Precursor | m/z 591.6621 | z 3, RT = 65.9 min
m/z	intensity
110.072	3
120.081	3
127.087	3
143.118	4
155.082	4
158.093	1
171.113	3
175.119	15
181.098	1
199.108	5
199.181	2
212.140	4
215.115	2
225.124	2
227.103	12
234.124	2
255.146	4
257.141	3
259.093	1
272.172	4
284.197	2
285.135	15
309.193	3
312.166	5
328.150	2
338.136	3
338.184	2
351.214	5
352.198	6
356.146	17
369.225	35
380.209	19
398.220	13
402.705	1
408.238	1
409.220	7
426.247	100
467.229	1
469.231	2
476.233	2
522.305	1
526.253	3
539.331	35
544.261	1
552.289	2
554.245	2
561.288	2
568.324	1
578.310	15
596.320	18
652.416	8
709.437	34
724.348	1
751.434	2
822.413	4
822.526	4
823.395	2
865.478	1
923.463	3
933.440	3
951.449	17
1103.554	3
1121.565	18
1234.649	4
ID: HFLPTPEELGLLGPPR (0.99)
Formula: C83H129N21O22
Bonds covered: 12 of 15
From protein: Interleukin-27 receptor subunit alpha (IL27RA, Q6UWB1)
Protein positions: 616-631
Organism: Homo sapiens
Neutral mass: 1771.964 Da
Annotated peaks:
110.072	3	H immonium
120.081	3	F immonium
127.087	3	internal GP-28
143.118	4	internal LG-28
155.082	4	internal GP
158.093	1	y1-17
171.113	3	internal LG
175.119	15	y1
181.098	1	internal PT-18
199.108	5	internal PT
199.181	2	n/a
212.140	4	n/a
215.115	2	n/a
225.124	2	n/a
227.103	12	internal PE
234.124	2	n/a
255.146	4	y2-17
257.141	3	a2
259.093	1	internal EE
272.172	4	y2
284.197	2	internal LGL
285.135	15	b2
309.193	3	n/a
312.166	5	n/a
328.150	2	internal TPE
338.136	3	internal PEE-18
338.184	2	b6-18^2+
351.214	5	y3-18
352.198	6	y3-17
356.146	17	internal PEE
369.225	35	y3
380.209	19	b3-18
398.220	13	b3
402.705	1	b7-18^2+
408.238	1	y4-18
409.220	7	y4-17
426.247	100	y4
467.229	1	b8-18^2+
469.231	2	internal PEEL
476.233	2	b8^2+
522.305	1	y5-17
526.253	3	internal PEELG
539.331	35	y5
544.261	1	n/a
552.289	2	n/a
554.245	2	internal PTPEE
561.288	2	b10^2+
568.324	1	a5
578.310	15	b5-18
596.320	18	b5
652.416	8	y6
709.437	34	y7
724.348	1	n/a
751.434	2	n/a
822.413	4	b7
822.526	4	y8
823.395	2	n/a
865.478	1	n/a
923.463	3	n/a
933.440	3	b8-18
951.449	17	n/a
1103.554	3	b10-18
1121.565	18	b10
1234.649	4	b11

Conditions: Sampled organism(s): Homo sapiens. Cleavage enzyme: trypsin. MS/MS fragmentation: HCD.